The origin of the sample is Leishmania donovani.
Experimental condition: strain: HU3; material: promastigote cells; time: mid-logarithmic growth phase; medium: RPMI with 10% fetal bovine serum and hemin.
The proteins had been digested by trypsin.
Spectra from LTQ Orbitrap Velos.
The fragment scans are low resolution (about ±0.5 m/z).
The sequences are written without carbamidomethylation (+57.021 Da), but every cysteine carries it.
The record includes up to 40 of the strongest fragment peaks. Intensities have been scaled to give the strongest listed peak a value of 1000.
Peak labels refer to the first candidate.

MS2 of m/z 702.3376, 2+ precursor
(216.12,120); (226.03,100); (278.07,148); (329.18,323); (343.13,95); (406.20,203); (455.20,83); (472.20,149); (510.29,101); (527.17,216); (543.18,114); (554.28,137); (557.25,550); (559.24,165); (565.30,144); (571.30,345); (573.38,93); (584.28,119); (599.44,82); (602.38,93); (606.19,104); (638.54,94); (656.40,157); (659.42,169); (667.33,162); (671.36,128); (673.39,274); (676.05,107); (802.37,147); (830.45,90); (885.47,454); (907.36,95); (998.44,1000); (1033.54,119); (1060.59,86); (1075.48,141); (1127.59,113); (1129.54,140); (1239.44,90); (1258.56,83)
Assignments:
y3+ +PGR	329.18
y5+ +PM	557.25
y6+ +N	671.36
y7+ +M	802.37
y9+ +PV	998.44
b2+ +YN	278.07
b3+ +Q	406.20
b5+ +PV	602.38
b9+	1075.48
b5-H2O+	584.28
b7-NH3+	830.45
Top candidate: YNQPVMNPMPGR, probability 0.99
Molecular formula: C60H94N18O17S2; Monoisotopic mass: 1402.6486 Da; Error: +8.6 ppm; Precursor neutral mass: 1402.661 Da